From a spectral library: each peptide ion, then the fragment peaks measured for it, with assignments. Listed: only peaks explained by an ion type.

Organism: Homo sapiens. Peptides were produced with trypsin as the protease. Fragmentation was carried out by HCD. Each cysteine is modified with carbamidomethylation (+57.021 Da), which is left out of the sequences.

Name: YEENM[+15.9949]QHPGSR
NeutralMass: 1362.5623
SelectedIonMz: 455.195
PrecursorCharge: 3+
masses: [102.055, 110.072, 136.076, 155.081, 175.119, 208.616, 265.118, 293.114, 319.173, 332.663, 416.226, 471.712, 504.235, 527.228, 536.235, 553.282, 591.747, 600.752, 681.351]
heights: [798, 1221, 9999, 339, 475, 270, 2505, 877, 329, 281, 4631, 453, 283, 956, 902, 1293, 468, 481, 282]
ion: ["E immonium", "H immonium", "Y immonium", "int(PG)", "y1", "y4++", "a2", "b2", "y3", "y6-NH3++", "y4", "y8++", "y9-CH4SO++", "y9-H2O++", "y9++", "y5", "y10-H2O++", "y10++", "y6"]
Reliability: 0.99

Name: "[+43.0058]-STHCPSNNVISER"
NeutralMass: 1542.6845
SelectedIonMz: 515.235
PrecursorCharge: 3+
masses: [110.072, 175.120, 189.089, 217.083, 304.163, 374.168, 391.196, 413.182, 462.663, 471.176, 486.272, 504.281, 603.351, 717.394, 827.305, 924.323, 941.351, 1015.525]
heights: [442, 1545, 114, 233, 344, 393, 4416, 111, 665, 542, 428, 9999, 1141, 593, 368, 344, 1120, 332]
ion: ["H immonium", "y1", "int(SE-CO)", "int(SE)", "y2", "y3-NH3", "y3", "int(PSNN)", "b8-NH3++", "b8++", "y4-H2O", "y4", "y5", "y6", "b7", "b8-NH3", "b8", "y9"]
Reliability: 0.90

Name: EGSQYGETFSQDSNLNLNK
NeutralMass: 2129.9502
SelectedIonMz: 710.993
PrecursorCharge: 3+
masses: [120.081, 129.103, 136.076, 147.113, 169.061, 187.072, 198.088, 216.099, 221.129, 244.093, 244.130, 249.124, 255.108, 261.157, 270.109, 273.121, 288.121, 331.125, 350.137, 374.242, 384.152, 488.283, 547.218, 565.228, 601.369, 604.240, 715.411, 733.280, 751.299, 802.444, 834.329, 852.336, 900.451, 917.474, 981.397, 1028.507, 1045.537, 1115.543, 1132.550, 1279.640]
heights: [9110, 4296, 972, 1278, 615, 610, 1218, 3942, 1316, 895, 712, 666, 1009, 5268, 934, 1190, 721, 2461, 1170, 2639, 5156, 5185, 3645, 848, 2021, 1023, 2744, 1177, 1338, 7289, 2959, 2026, 962, 9999, 893, 2160, 2317, 2418, 4699, 992]
ion: ["F immonium", "y1-H2O", "Y immonium", "y1", "b2-H2O", "b2", "int(SQ-H2O)", "int(SQ)", "int(TF-CO)", "int(QD)", "y2-NH3", "int(TF)", "int(GSQ-H2O)", "y2", "int(GET-H2O)", "int(GSQ)", "int(GET)", "int(SQD)", "int(YGE)", "y3", "b4-H2O", "y4", "b5-H2O", "b5", "y5", "b6-H2O", "y6", "b7-H2O", "b7", "y7", "b8-H2O", "b8", "y8-NH3", "y8", "b9-H2O", "y9-NH3", "y9", "y10-NH3", "y10", "y11"]
Reliability: 0.99